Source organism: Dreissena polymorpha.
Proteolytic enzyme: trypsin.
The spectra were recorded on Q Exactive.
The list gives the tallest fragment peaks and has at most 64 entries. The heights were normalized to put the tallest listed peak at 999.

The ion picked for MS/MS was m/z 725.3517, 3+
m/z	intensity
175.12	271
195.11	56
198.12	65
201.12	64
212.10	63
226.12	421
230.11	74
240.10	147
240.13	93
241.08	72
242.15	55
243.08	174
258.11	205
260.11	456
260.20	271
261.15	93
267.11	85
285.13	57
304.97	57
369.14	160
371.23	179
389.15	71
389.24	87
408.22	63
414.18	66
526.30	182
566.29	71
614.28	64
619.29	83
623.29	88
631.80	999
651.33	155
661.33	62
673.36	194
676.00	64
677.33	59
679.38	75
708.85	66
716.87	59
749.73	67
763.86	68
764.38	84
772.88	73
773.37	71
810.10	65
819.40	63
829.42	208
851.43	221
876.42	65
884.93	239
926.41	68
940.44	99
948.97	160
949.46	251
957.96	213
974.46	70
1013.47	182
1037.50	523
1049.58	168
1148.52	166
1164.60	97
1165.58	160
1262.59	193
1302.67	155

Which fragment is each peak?
mz,ion
260.20,y2 +LK
389.24,y3 +E
526.30,y4 +H
673.36,y5 +F
1049.58,y8 +FTK
1164.60,y9 +D
651.33,y10^2 +H
708.85,y11^2 +D
772.88,y12^2 +Q
829.42,y13^2 +L
957.96,y15^2 +EQ
260.11,b2 +MQ
389.15,b3 +E
371.23,y3-H2O
884.93,y14-NH3^2
948.97,y15-H2O^2
949.46,y15-NH3^2
1013.47,y16-NH3^2
243.08,b2-NH3
414.18,internal FHE

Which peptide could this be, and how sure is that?
1) MQEQLQDHDFTKFHELK	99%

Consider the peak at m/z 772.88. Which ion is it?
m/z 772.88: y12^2, the last 12 residues (QDHDFTKFHELK), charge 2+.

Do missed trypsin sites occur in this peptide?
1 found, after K12.

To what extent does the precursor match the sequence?
We calculate m/z 725.3494, so the error is +3.2 ppm.

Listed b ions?
b2 and b3.